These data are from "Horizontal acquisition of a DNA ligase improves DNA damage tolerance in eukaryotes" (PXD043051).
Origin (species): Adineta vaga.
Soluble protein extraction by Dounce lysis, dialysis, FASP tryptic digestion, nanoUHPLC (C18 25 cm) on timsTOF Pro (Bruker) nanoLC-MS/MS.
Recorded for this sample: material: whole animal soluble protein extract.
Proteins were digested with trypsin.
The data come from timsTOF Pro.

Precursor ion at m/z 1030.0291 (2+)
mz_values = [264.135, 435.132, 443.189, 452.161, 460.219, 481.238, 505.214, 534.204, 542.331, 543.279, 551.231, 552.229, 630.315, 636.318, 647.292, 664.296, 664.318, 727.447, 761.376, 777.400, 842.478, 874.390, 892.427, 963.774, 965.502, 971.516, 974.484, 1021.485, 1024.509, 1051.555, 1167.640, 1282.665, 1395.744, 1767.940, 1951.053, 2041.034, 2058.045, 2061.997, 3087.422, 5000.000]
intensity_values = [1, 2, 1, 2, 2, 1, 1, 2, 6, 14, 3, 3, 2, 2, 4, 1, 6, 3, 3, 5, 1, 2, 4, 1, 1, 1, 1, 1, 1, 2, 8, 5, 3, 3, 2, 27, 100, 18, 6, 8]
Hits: {"QYC(+57.02)VILDPVEDGKPQLGK": 0.99}
Mods: carbamidomethylation on C3
Chemical formula: C91H147N23O29S
Precursor error: -0.9 ppm
Explained intensity: 24%
Bonds covered: 10 of 17
Observed mass: 2058.044 Da
Stretches of unproven order: Q1-Y2, P8-V9, G12-K13, P14-K18
Interpreted peaks:
ion	m/z
a2	264.135
b3-NH3	435.132
b3	452.161
b4-NH3	534.204
y5	542.331
b4	551.231
a5	636.318
b5-NH3	647.292
b5	664.318
y7	727.447
b6	777.400
y8	842.478
b7	892.427
y9	971.516
y11	1167.640
y12	1282.665
y13	1395.744
y16	1767.940